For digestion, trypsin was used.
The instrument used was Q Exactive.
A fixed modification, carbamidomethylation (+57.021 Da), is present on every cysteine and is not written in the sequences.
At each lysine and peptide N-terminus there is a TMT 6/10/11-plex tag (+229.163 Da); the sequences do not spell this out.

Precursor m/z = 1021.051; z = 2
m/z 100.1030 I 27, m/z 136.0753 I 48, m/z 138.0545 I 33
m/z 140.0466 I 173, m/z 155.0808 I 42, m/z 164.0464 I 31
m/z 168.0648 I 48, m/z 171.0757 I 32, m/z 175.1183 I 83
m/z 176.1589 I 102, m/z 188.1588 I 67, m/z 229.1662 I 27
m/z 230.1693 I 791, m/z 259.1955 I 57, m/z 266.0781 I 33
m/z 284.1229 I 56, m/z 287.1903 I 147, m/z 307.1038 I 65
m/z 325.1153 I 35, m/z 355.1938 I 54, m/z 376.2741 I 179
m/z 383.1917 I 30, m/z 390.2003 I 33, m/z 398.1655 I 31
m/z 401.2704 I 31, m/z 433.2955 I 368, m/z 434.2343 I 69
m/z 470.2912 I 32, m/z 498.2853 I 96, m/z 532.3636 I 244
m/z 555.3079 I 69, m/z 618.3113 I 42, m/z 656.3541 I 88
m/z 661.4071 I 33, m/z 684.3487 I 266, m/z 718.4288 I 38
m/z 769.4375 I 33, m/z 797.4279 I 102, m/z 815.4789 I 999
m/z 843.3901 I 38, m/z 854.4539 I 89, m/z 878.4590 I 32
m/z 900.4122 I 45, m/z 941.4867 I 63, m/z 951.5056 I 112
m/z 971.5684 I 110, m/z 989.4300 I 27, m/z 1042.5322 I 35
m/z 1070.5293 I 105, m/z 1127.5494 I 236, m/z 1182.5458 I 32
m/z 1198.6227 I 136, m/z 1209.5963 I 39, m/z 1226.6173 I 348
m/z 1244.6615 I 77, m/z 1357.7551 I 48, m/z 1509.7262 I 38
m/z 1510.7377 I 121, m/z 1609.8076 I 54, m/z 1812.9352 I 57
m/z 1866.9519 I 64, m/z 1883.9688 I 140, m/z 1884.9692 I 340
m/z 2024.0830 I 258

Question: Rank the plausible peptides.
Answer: GPNGELGSEGVPGEVGK
Match probability: 99%

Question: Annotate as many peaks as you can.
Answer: y6 = 815.4789, cleaved tag = 230.1693, y2 = 433.2955, b11 = 1226.6173, b5 = 684.3487, y3 = 532.3636, b10 = 1127.5494, y1 = 376.2741, b1 = 287.1903, a11 = 1198.6227, y8 = 971.5684, b9 = 1070.5293, b6 = 797.4279, b3 = 498.2853, b7 = 854.4539, a5 = 656.3541, y11 = 1244.6615, b4 = 555.3079, b8 = 941.4867, a1 = 259.1955, PGE internal = 284.1229, y12 = 1357.7551, PG internal = 155.0808, b11-NH3 = 1209.5963, b14 = 1509.7262, y5 = 718.4288, a9 = 1042.5322, a6 = 769.4375, y4 = 661.4071, a3 = 470.2912, PNGE internal = 398.1655, EGVP internal = 383.1917

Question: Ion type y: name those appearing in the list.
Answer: y1, y2, y3, y4, y5, y6, y8, y11 and y12.

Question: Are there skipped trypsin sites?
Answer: None present.

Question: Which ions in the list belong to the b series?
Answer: b1, b3, b4, b5, b6, b7, b8, b9, b10, b11 and b14.